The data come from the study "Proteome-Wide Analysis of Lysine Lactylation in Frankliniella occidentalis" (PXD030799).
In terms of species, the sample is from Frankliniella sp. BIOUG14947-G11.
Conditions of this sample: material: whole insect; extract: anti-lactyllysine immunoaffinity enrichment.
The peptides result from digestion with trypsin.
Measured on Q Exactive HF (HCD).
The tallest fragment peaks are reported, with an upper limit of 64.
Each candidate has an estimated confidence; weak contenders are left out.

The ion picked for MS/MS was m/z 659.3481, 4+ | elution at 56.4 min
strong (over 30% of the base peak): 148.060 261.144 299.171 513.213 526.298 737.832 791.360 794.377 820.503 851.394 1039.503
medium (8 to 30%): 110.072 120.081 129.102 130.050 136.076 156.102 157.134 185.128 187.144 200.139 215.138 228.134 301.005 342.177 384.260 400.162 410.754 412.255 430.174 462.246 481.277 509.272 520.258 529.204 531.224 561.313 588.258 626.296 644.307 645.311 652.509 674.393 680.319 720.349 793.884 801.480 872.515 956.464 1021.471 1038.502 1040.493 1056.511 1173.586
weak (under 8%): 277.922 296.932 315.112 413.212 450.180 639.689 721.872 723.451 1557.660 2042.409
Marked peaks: 723.451 y6, 820.503 y7, 410.754 y7^2, 400.162 b3, 529.204 b4, 588.258 b9^2, 680.319 b11^2, 737.832 b12^2, 794.377 b13^2, 851.394 b14^2, 956.464 b16^2, 129.102 y1-18, 462.246 int PNLH, 561.313 int PNLHV, 674.393 int PNLHVI, 110.072 imm H, 120.081 imm F
Rank 1: DFHEPK(lac)HPDLADLNIPNLHVIK
P(correct): 0.35
Also possible: none in contention
Neutral mass: 2633.363 Da